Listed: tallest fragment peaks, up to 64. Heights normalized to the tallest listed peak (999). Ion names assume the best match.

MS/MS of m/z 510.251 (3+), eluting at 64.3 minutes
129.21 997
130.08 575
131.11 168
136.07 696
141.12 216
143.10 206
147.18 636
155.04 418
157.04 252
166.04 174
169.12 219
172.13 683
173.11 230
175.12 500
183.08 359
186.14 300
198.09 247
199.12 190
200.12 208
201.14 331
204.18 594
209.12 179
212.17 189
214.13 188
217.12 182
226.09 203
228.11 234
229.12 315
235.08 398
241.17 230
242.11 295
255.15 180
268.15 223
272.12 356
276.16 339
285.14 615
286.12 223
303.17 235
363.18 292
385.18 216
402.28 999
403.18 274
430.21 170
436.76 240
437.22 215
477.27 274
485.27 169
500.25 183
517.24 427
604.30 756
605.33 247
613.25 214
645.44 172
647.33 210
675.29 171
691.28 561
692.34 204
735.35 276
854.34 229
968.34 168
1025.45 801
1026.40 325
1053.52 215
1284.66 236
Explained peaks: 175.12 [y1], 402.28 [y3], 517.24 [y4], 604.30 [y5], 691.28 [y6], 854.34 [y7], 968.34 [y8], 1025.45 [y9], 229.12 [b2], 675.29 [b6], 157.04 [y1-H2O], 500.25 [y4-NH3], 201.14 [a2], 272.12 [y2-NH3 or b5-H2O^2+], 385.18 [y3-NH3 or y10^3+], 136.07 [Imm-Y], 403.18 [y3 13C], 605.33 [y5 13C], 692.34 [y6 13C], 1026.40 [y9 13C]
Possible identities:
1. IDFKGNYSSDLNR - 99%
Modified residues: none | Molecular formula: C66H101N19O23 | Calculated mass: 1527.7318 Da | Backbone bonds with an ion: 9 of 12 | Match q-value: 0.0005 | From protein: Long-chain fatty acid transport protein (fadL, Q8XCN6) | Position in protein: 258-270 | Taxon: Escherichia coli

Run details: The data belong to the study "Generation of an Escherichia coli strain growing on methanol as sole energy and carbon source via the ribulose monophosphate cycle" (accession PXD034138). The sample comes from Escherichia coli. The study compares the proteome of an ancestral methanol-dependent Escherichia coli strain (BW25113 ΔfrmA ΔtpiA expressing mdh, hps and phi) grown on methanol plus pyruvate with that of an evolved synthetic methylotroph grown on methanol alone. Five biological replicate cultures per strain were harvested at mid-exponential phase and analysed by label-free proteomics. The sample: material: cells. Enzymatic digestion was performed using trypsin. These spectra were measured on Orbitrap Fusion Lumos. The fragment scans are low resolution (about ±0.5 m/z).